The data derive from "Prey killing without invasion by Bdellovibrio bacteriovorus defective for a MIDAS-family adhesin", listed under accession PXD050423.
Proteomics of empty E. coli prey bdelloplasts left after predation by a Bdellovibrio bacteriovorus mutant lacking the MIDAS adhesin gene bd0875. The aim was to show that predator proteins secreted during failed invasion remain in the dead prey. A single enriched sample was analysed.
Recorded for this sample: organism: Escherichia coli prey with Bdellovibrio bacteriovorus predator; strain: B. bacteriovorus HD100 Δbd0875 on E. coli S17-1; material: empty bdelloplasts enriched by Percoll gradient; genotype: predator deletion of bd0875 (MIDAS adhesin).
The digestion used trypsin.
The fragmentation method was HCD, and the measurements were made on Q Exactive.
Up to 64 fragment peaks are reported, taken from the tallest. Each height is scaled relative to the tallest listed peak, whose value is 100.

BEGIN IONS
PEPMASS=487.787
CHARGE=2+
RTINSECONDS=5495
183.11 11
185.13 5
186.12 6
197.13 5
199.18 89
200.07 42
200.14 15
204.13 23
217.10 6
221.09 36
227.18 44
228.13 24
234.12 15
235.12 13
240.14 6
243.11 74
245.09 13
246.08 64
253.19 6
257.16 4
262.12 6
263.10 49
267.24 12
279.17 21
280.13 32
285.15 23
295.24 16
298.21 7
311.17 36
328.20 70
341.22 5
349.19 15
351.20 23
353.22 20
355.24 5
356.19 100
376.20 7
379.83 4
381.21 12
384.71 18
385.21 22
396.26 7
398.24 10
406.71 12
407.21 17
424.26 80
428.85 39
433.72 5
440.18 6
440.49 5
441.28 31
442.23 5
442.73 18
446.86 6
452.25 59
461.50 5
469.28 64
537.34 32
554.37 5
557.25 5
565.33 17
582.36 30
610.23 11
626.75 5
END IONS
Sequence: IIAGNIINF
Match confidence: 99%
Molecular formula: C46H75N11O12 | Theoretical neutral mass: 973.5597 Da | Intensity explained: 44% | Bond coverage: 6 of 8 | Measured neutral mass: 973.559 Da | Specificity: one end was not made by the enzyme
Annotated peaks: a(2) (199.18), b(2) (227.18), internal-AGN (243.11), y(2)-H2O (262.12), y(2)-NH3 (263.10), y(2) (280.13), internal-GNI (285.15), b(3) (298.21), internal-NII (341.22), b(4) (355.24), internal-IAGN (356.19), internal-GNII (398.24), a(5) (441.28), b(5)-NH3 (452.25), b(5) (469.28), a(6) (554.37), b(6)-NH3 (565.33), b(6) (582.36)